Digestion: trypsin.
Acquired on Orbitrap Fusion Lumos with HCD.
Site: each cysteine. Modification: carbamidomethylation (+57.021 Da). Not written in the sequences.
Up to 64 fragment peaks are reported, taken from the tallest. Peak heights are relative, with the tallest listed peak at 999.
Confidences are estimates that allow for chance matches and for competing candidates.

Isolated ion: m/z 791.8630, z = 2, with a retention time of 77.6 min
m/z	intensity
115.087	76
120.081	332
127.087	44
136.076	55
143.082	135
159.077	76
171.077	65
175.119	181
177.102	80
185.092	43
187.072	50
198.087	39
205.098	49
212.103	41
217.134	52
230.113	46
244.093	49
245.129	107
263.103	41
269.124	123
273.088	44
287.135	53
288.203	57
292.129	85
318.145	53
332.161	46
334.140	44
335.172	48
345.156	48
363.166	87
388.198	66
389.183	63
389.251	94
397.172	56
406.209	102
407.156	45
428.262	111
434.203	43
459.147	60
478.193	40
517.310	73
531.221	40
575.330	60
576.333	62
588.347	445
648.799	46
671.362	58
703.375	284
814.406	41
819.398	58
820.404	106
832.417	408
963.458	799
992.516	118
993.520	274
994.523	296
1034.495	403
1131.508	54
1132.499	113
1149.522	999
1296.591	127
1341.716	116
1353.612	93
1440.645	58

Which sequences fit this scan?
#1 AASGFN(deam)AMEDAQTLR (0.99)

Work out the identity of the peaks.
y1 = 175.119, y2 = 288.203, y3 = 389.251, y4 = 517.310, y5 = 588.347, y6 = 703.375, y7 = 832.417, y8 = 963.458, y9 = 1034.495, y10 = 1149.522, y11 = 1296.591, y11++ = 648.799, y12 = 1353.612, y13 = 1440.645, b2 = 143.082, b3 = 230.113, b4 = 287.135, b5 = 434.203, y7-H2O = 814.406, y10-H2O = 1131.508, y10-NH3 = 1132.499, b3-H2O = 212.103, b4-H2O = 269.124, b6-H2O = 531.221, a2 = 115.087, a5 = 406.209, int(AS) = 159.077, int(GF-CO) = 177.102, int(N(deam)A) = 187.072, int(GF) = 205.098, int(FN(deam)) = 263.103, int(SGF) = 292.129, int(FN(deam)A) = 334.140, int(ASGF) = 363.166, int(SGFN(deam)) = 407.156, immonium F = 120.081

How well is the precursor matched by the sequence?
Calculated m/z 791.8619 implies an error of +1.3 ppm.

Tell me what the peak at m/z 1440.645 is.
Peak m/z 1440.645 -> y13: the last 13 residues (SGFNAMEDAQTLR), charge 1+.